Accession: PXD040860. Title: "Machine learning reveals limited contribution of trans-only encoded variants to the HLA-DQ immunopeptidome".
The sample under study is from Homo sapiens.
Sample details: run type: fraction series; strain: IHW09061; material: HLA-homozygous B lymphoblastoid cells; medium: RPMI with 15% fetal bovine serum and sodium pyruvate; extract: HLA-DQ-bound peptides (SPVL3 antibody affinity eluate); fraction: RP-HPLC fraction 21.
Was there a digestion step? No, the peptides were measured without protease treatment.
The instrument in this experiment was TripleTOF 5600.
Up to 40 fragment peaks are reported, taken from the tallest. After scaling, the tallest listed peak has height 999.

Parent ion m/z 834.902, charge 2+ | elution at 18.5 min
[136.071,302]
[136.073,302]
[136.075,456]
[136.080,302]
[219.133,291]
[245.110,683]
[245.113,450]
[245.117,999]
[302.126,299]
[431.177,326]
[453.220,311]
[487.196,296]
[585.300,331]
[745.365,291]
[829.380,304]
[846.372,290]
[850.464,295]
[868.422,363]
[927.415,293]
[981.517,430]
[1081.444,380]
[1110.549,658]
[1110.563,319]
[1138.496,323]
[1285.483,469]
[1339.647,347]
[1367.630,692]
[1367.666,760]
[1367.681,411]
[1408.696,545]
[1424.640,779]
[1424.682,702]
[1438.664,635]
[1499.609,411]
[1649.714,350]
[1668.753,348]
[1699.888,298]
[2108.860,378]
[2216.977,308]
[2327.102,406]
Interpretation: MEPRAPWIEQEGPE (prob. 0.99)
Mods: none
Theoretical neutral mass: 1667.7614 Da
Cleavages seen: 8 of 13
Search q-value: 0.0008
Protein: HLA class I histocompatibility antigen, A alpha chain (HLA-A, P04439)
Organism: Homo sapiens
What each peak is:
  245.113 y2
  302.126 y3
  431.177 y4
  585.300 b5
  868.422 b7
  981.517 b8
  1110.549 b9
  1138.496 y10-NH3
  1339.647 a11
  1367.630 b11
  1408.696 y12
  1424.682 b12